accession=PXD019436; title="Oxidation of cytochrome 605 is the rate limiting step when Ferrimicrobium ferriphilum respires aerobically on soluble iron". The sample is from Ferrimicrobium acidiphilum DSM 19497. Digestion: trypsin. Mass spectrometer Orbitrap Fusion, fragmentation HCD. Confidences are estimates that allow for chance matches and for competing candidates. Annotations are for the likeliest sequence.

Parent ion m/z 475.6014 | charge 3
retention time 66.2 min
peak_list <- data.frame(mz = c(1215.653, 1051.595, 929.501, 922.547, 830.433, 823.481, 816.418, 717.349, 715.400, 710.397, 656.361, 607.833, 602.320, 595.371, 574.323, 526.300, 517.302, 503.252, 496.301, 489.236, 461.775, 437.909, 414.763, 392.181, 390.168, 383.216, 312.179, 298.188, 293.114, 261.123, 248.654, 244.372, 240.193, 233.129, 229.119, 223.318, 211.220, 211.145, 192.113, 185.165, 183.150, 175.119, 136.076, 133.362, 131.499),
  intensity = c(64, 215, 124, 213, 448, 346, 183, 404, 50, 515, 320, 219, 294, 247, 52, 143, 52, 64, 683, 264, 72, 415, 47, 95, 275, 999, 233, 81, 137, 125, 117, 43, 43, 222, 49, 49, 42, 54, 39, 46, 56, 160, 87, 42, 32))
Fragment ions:
ion	m/z
imm. Y	136.076
y1	175.119
a2	183.150
y3 2+	192.113
b2	211.145
EV internal	229.119
PY-CO internal	233.129
y4 2+	248.654
PY internal	261.123
YE internal	293.114
y5 2+	298.188
y2	312.179
y3	383.216
PYE internal	390.168
YEV internal	392.181
y11 3+	437.909
y8 2+	461.775
PYEV internal	489.236
y4	496.301
b4	503.252
y9 2+	526.300
a5	574.323
y5	595.371
b5	602.320
y10 2+	607.833
y11 2+	656.361
y6	710.397
b6	715.400
PYEVLD internal	717.349
y7	823.481
b7	830.433
y8	922.547
b8	929.501
y9	1051.595
Best hit: IPYEVLDVIAHR
Probability: 99%
Lower-ranked matches: none
Modified residues: none; Molecular formula: C66H105N17O18; Mass error: +0.0 ppm; Matched intensity: 92%; Bond coverage: 11 of 11; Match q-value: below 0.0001; Residues whose order the peaks leave open: none